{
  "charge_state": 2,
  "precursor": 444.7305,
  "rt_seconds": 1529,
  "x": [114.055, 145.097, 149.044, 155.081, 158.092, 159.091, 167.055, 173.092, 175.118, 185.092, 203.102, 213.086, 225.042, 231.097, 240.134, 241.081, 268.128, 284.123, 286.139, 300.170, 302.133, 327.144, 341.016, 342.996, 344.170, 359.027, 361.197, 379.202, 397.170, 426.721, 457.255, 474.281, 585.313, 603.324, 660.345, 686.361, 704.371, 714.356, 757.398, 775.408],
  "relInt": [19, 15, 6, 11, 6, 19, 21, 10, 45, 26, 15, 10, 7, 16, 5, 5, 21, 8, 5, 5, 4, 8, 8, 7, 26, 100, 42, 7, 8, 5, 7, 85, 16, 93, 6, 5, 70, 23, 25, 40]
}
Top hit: (ac)-AATELWR
Probability correct: 65%
Competing matches: (ac)-AATEIWR [35%]
Leucine and isoleucine cannot be told apart here.
Peak annotations (top candidate):
175.118,y1 +R
361.197,y2 +W
474.281,y3 +L
603.324,y4 +E
704.371,y5 +T
775.408,y6 +A
114.055,b1 +(ac)-A
185.092,b2 +A
286.139,b3 +T
158.092,y1-NH3
344.170,y2-NH3
457.255,y3-NH3
585.313,y4-H2O
686.361,y5-H2O
757.398,y6-H2O
379.202,y6-H2O++
268.128,b3-H2O
397.170,b4-H2O
145.097,internal AT-CO
155.081,internal AT-H2O
173.092,internal AT
203.102,internal TE-CO
213.086,internal TE-H2O
231.097,internal TE
284.123,internal ATE-H2O
300.170,internal LW
302.133,internal ATE
159.091,imm(W)

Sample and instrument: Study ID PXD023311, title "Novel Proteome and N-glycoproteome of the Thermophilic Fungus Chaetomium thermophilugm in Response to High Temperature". The specimen is from Thermochaetoides thermophila. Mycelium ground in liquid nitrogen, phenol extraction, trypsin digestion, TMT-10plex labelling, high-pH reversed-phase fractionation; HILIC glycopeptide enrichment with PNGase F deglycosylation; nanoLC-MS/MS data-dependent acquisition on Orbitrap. Conditions of this sample: strain: CGMCC 3.17990; material: mycelium; medium: CCM medium; time: 3 days growth; temperature: 30, 50 and 55 °C mixed in one TMT set; fraction: 8. Proteins were proteolysed with trypsin. Instrument: Q Exactive Plus, HCD.